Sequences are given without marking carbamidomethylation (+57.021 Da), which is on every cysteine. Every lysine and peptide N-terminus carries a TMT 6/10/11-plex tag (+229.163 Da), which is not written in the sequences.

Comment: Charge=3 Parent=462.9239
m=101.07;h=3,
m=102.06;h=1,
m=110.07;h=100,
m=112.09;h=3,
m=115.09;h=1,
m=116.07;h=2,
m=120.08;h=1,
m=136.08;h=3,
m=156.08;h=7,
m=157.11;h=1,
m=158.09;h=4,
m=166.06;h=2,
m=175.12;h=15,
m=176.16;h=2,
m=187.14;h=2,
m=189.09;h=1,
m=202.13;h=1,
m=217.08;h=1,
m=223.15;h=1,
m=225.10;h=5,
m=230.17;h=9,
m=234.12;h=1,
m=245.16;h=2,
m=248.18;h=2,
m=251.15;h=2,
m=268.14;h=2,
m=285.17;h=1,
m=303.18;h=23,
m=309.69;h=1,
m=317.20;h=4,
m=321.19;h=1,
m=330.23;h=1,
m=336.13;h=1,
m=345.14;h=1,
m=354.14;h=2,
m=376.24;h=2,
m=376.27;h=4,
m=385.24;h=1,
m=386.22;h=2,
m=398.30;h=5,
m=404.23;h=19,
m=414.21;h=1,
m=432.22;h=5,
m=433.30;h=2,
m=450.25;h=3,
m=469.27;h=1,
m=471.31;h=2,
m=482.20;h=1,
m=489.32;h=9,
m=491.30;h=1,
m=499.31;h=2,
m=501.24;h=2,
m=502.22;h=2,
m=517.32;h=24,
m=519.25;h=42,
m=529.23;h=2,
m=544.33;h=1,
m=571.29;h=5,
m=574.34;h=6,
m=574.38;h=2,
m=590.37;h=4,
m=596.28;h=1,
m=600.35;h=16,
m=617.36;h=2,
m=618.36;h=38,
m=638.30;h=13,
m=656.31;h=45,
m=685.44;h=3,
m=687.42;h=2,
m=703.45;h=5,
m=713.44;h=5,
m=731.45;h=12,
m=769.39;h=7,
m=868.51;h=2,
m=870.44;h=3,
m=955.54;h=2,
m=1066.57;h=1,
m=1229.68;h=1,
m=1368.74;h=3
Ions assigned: imm. Q = 101.07, imm. E = 102.06, imm. H = 110.07, imm. R-NH3 = 112.09, y1-H2O+ = 157.11, y1-NH3+ = 158.09, y1+ = 175.12, int(SE-CO) = 189.09, int(SE) = 217.08, int(LH-CO) = 223.15, int(HS) = 225.10, tag ion = 230.17, int(LH) = 251.15, y2-H2O+ = 285.17, y2+ = 303.18, b1+ = 317.20, int(HSE-H2O) = 336.13, int(SEQ) = 345.14, int(HSE) = 354.14, a2+ = 376.24, b2-H2O+ = 386.22, b2+ = 404.23, y3-H2O+ = 414.21, y3+ = 432.22, b7-H2O++ = 469.27, int(HSEQ) = 482.20, a3+ = 489.32, b3-H2O+ = 499.31, y4-H2O+ = 501.24, y4-NH3+ = 502.22, b3+ = 517.32, y4+ = 519.25, a4+ = 590.37, b4-H2O+ = 600.35, b4+ = 618.36, y5-H2O+ = 638.30, y5+ = 656.31, a5+ = 703.45, b5-H2O+ = 713.44, b5+ = 731.45, y6+ = 769.39, b6+ = 868.51, y7+ = 870.44, b7+ = 955.54, b8-H2O+ = 1066.57
Peptide: SSITLHSEQR
Match probability: 99%
Protein match: MHD domain-containing protein (NEMVEDRAFT_v1g94203, A7RUX4); Measured neutral mass: 1385.750 Da; Stretches of unproven order: none

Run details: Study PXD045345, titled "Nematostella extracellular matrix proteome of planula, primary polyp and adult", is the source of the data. Sample origin: Nematostella vectensis. Experimental condition: material: decellularized mesoglea (extracellular matrix). The protease used was trypsin. Instrument of acquisition: Q Exactive.